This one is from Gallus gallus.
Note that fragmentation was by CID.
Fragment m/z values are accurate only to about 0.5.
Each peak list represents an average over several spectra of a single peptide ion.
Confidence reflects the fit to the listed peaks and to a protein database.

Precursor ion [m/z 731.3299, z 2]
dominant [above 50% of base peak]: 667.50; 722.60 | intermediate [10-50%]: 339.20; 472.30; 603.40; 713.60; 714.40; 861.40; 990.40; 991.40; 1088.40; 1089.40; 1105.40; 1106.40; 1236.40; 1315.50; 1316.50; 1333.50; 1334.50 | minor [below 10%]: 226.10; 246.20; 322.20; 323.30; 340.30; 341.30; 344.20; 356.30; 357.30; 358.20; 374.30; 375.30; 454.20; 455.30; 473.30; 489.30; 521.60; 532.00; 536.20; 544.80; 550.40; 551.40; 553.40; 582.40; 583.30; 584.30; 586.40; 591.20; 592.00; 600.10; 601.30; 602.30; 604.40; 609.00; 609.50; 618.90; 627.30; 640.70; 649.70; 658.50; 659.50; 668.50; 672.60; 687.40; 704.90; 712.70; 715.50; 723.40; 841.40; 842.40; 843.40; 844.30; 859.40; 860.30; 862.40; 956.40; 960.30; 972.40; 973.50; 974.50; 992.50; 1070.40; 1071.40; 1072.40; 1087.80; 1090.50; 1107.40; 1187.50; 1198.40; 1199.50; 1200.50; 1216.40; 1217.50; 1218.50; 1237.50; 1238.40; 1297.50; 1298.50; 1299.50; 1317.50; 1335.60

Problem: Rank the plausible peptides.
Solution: KPMDEEENDQVK
Assignment confidence: firm

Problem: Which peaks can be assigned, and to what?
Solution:
226.10,b2+
246.20,y2+
339.20,b3-H2O+
356.30,y3-H2O+
374.30,y3+
375.30,y3+ M+1
454.20,b4-H2O+
472.30,b4+ or y4-NH3+
489.30,y4+
553.40,y9++
583.30,b5-H2O+
601.30,b5+
603.40,y5+
604.40,y5+ M+1
618.90,y10++
667.50,y11++
722.60,p-H2O++
841.40,b7-H2O+
843.40,y7-H2O+
859.40,b7+
860.30,b7+ M+1
861.40,y7+
862.40,y7+ M+1
972.40,y8-H2O+
990.40,y8+
991.40,y8+ M+1
1070.40,b9-H2O+
1071.40,b9-NH3+
1072.40,b9-NH3+ M+1
1088.40,b9+
1089.40,b9+ M+1
1105.40,y9+
1106.40,y9+ M+1
1199.50,b10-NH3+
1200.50,b10-NH3+ M+1
1216.40,b10+
1217.50,b10+ M+1
1236.40,y10+
1237.50,y10+ M+1
1297.50,b11-H2O+
1298.50,b11-NH3+
1299.50,b11-NH3+ M+1
1315.50,b11+
1333.50,y11+
1334.50,y11+ M+1

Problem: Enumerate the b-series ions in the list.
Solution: b2, b5, b7, b9, b10 and b11.